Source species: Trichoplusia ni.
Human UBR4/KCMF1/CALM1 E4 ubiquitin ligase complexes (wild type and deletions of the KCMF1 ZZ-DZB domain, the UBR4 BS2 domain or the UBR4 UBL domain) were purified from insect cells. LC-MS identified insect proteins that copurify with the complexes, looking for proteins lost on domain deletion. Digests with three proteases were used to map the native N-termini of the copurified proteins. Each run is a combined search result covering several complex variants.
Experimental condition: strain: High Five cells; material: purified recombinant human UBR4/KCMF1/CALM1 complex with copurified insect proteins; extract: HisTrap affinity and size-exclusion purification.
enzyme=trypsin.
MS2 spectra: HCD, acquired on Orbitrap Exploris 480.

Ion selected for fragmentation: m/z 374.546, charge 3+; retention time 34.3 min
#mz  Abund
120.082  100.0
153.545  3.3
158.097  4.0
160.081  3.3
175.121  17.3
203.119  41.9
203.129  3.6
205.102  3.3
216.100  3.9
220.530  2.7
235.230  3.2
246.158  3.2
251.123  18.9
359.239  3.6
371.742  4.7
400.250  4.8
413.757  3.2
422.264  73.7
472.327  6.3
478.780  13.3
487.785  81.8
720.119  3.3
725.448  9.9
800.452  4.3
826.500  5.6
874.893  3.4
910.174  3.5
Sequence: FMTNRLLAR
Estimated probability: 99%
Calculated monoisotopic mass: 1120.6175 Da | Matched intensity: 80% | Backbone bonds with an ion: 7 of 8 | Protein's organism: Trichoplusia ni | Stretches of unproven order: N4-R5
Matched peaks: imm F (120.082), y1 (175.121), int TN (216.100), y2 (246.158), a2 (251.123), y3 (359.239), y6²⁺ (371.742), y7²⁺ (422.264), y4 (472.327), y8-H2O²⁺ (478.780), y8²⁺ (487.785), y6-NH3 (725.448), y7-NH3 (826.500)